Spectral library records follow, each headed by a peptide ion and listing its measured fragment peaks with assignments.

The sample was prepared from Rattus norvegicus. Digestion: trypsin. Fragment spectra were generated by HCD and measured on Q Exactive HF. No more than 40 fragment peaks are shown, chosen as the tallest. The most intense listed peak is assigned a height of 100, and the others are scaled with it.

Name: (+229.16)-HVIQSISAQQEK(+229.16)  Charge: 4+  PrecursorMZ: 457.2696
101.071 17 imm. Q
110.060 46
110.071 43 imm. H
136.040 10
136.076 5
154.050 18
155.093 6
171.077 58
175.119 14
230.171 12 tag ion
242.113 18
266.125 10
269.668 6
283.666 8
315.514 11
343.877 13
354.223 7 b4(2+)
376.276 30 y1
379.207 6
388.734 12 b5-H2O(2+)
394.740 26
397.740 8 b5(2+)
408.738 43
417.251 25
429.265 13
459.272 6
466.297 6 b2
472.768 100
488.790 7 b7-H2O(2+)
505.319 10 y2
515.310 12
529.310 41
538.332 8
564.828 26
566.325 32
579.383 7 b3
591.333 6
651.417 6
679.410 39
816.469 9
Estimated probability: 99%

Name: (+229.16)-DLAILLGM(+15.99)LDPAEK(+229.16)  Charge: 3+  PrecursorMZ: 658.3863
120.081 23
124.040 6
133.086 17
136.076 6
141.102 6
159.091 9
177.112 6
188.038 8
205.064 13 int. GM(+15.99)
211.144 6
216.799 20
230.171 12 tag ion
306.145 8
318.148 7 int. LGM(+15.99)
334.139 8
337.208 21 y4(2+)
376.154 6 int. M(+15.99)LD
376.276 34 y1
378.246 12
433.176 5 int. GM(+15.99)LD
434.789 10
447.313 17
463.303 12
473.269 8
473.333 10
505.319 19 y2
518.352 10
529.318 20 b3
576.356 16 y3
642.405 49 b4
673.410 100 y4
705.416 5
755.489 57 b5
788.436 18 y5
819.467 6
868.576 18 b6
869.568 7
925.598 17 b7
926.587 6
1072.620 5 b8
Estimated probability: 99%

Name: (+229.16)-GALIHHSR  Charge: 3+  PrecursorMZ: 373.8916
100.112 5
101.071 5
102.055 4
110.072 100 imm. H
112.087 8 imm. R-NH3
116.070 5
136.075 6
156.076 4
158.093 7 y1-NH3
175.119 48 y1
200.109 6 y3(2+)
217.381 8
217.404 5
230.171 27 tag ion
232.141 7
237.168 8
248.181 18
262.152 12 y2
268.639 10 y4(2+)
286.010 7
287.008 9
287.192 7 b1
288.008 11
294.670 6
330.235 6 a2
341.213 5
356.072 18
357.070 6
358.069 16
358.229 24 b2
376.276 25
399.210 32 y3
411.244 5
443.321 6 a3
471.314 40 b3
473.333 7
536.270 16 y4
556.397 4
584.399 17 b4
592.370 12
Estimated probability: 99%

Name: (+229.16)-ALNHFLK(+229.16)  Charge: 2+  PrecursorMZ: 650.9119
110.072 32 imm. H
120.081 33 imm. F
136.076 9
155.082 8
175.119 28
230.171 41 tag ion
233.129 18
248.147 9
248.180 18
261.123 9
272.172 25
296.674 8
301.207 9 b1
344.161 23
358.229 28
362.171 9
364.208 44
376.276 33 y1
378.206 17
406.716 8
419.725 56
428.729 7
433.299 9
467.295 21
474.749 21
489.361 9 y2
495.289 100
636.431 8 y3
642.401 9 prec-NH3(2+)
755.410 8
794.417 15
812.448 8
838.442 11
851.440 43
897.478 8
948.492 82
1095.562 8
1142.701 8
1143.691 17
1196.608 8
Estimated probability: 98%

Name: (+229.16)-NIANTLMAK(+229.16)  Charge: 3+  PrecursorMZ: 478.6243
104.053 20 imm. M
110.072 10
120.081 86
136.076 10
159.092 8
175.087 19
198.088 10
217.574 7
230.171 37 tag ion
236.161 8
264.671 6
280.684 33
284.161 8
301.208 8
344.213 10 b1
349.215 6
363.211 16
372.214 11
376.276 79 y1
402.255 31
405.755 8
447.314 85 y2
457.297 34 b2
463.309 43
473.288 6
528.335 40 b3
539.341 10
560.361 57
578.355 100 y3
612.394 7
629.386 7
642.379 47 b4
643.374 18
691.440 8 y4
699.406 8
715.433 9 a5
725.417 23 b5-H2O
727.421 66
743.427 44 b5
856.510 10 b6
Estimated probability: 99%